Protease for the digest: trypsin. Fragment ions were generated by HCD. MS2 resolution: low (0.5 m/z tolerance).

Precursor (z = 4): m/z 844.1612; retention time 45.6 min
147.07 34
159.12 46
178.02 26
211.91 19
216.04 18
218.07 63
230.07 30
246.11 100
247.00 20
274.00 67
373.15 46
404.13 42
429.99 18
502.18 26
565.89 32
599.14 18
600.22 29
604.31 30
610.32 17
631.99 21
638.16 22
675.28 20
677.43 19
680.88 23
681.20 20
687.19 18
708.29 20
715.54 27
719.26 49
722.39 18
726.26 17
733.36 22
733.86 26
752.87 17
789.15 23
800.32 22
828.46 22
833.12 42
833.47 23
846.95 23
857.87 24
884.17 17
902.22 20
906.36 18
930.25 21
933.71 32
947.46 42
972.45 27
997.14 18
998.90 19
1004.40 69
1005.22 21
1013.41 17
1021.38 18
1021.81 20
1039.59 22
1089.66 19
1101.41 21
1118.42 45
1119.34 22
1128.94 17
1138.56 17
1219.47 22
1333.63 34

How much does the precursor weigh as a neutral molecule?
The calculation (m/z − 1.00728) × 4 returns 3372.616 Da.

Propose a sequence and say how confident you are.
C(+57.02)LVEKGDVAFVKHQTVTQNTNGNNDEAWAK
Chance of being right: 0.99
Other candidates: none in contention

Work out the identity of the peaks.
147.07 -> y1, 159.12 -> Imm-W, 218.07 -> y2, 246.11 -> a2, 274.00 -> b2, 373.15 -> b3, 404.13 -> y3, 502.18 -> b4, 604.31 -> y5, 681.20 -> b18^3, 687.19 -> b6, 719.26 -> y6, 833.47 -> y7, 906.36 -> b16^2, 947.46 -> y8, 972.45 -> b9, 1004.40 -> y9, 1005.22 -> y9+i, 1021.38 -> b18^2, 1101.41 -> y10-NH3 or b10-H2O, 1118.42 -> y10, 1119.34 -> y10+i, 1128.94 -> b20^2, 1219.47 -> y11, 1333.63 -> y12

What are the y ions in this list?
y1, y2, y3, y5, y6, y7, y8, y9, y10, y11 and y12.

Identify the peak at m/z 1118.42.
m/z 1118.42 = y10; the last 10 residues (NGNNDEAWAK), charge 1+.

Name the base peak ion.
That's a2 at m/z 246.11, in other words the first 2 residues (CL), charge 1+, minus CO.

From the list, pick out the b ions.
b2, b3, b4, b6, b9, b16, b18 and b20.